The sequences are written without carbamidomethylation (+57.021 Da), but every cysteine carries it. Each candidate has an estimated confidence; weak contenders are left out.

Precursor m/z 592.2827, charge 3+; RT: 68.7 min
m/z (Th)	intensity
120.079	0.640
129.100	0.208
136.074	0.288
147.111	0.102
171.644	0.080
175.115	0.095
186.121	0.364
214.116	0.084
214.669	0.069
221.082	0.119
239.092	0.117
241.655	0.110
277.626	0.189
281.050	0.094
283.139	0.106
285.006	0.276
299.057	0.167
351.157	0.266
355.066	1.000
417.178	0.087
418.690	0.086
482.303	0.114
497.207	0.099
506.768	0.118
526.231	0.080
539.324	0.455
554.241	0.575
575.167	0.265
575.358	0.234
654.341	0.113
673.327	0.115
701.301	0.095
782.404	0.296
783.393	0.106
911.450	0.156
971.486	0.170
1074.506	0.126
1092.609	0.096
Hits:
1. RMEHFYEGADGPPLR: 90%
Formula: C78H115N23O23S
Monoisotopic mass: 1773.8257 Da
Share of listed intensity explained: 47%
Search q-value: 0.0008
Precursor neutral mass: 1773.826 Da
Residues whose order the peaks leave open: R1-H4, G8-A9, P12-L14
Explained peaks: 120.079 [imm(F)], 136.074 [imm(Y)], 175.115 [y1+], 241.655 [y4++], 277.626 [b4++], 351.157 [b5++], 482.303 [y4+], 497.207 [b7++], 539.324 [y5+], 554.241 [b4+], 654.341 [y6+], 701.301 [b5+], 782.404 [y8+], 911.450 [y9+], 1074.506 [y10+]

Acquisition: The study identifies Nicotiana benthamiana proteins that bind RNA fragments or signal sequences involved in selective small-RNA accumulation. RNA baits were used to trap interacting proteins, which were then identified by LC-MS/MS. The sample: organism: Nicotiana benthamiana. Peptides were generated by digestion with trypsin. Fragmentation by HCD; spectra measured on Orbitrap Exploris 480.